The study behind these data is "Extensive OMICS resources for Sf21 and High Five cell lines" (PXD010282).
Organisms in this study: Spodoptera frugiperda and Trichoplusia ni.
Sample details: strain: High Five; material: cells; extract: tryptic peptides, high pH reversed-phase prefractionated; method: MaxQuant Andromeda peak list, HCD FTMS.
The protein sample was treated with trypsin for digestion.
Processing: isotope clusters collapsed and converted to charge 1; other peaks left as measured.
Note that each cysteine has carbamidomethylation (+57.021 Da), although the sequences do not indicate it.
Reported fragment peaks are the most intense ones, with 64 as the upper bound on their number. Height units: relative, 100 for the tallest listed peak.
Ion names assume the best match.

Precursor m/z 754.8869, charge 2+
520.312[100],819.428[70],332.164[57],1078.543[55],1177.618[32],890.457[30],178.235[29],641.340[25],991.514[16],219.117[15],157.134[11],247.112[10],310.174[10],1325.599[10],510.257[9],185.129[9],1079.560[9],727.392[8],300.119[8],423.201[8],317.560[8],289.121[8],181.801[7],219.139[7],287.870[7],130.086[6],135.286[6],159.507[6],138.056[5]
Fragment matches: y4 at 520.312 | y7 at 819.428 | b3 at 332.164 | y10 at 1078.543 | y11 at 1177.618 | y8 at 890.457 | y9 at 991.514 | internal M[Oxidation]V-CO at 219.117 | a2 at 157.134 | internal M[Oxidation]V at 247.112 | y2 at 310.174 | internal PSDPL at 510.257 | b2 at 185.129 | internal PSD at 300.119 | y1-NH3 at 130.086
Candidates, best first:
1) ALM[Oxidation]VSTAPSDPLYK, 99%
Chemical formula: C67H109N15O22S | Calculated mass: 1507.7592 Da | Share of listed intensity explained: 75% | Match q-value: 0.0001 | Species: Trichoplusia ni | Measured neutral mass: 1507.759 Da | Order not shown by the fragments: A1-L2, P8-D10, P11-L12, Y13-K14